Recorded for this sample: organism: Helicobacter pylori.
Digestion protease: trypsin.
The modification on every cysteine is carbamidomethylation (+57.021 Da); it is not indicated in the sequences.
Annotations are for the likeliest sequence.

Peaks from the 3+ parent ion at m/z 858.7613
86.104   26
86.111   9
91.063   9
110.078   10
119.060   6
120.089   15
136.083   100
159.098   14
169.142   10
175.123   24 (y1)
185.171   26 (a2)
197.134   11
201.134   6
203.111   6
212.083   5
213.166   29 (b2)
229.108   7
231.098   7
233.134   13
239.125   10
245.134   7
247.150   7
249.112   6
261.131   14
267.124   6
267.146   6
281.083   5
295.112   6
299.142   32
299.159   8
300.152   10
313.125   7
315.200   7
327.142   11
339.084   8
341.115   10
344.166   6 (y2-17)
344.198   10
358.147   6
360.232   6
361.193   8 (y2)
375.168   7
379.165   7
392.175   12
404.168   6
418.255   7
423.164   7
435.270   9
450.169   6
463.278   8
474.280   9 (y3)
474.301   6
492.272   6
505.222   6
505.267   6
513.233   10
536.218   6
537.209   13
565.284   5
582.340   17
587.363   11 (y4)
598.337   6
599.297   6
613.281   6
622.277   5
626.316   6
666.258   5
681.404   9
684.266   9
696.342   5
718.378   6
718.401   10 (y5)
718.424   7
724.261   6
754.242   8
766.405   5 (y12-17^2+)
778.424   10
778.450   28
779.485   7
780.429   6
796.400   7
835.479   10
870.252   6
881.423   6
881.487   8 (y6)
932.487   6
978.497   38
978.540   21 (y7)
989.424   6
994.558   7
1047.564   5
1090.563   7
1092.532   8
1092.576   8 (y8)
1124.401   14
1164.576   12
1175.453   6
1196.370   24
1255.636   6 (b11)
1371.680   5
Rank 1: IVIFVEHTSNDLNNPYMLLWR
Confidence: very high, 99%
Modified residues: none
Elemental formula: C119H180N30O32S
Monoisotopic mass: 2573.3101 Da
Mass error: -18.6 ppm
Matched intensity: 16%
Bonds covered: 10 of 20
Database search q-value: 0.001
Stretches of unproven order: I1-V2, I3-D11, L12-N13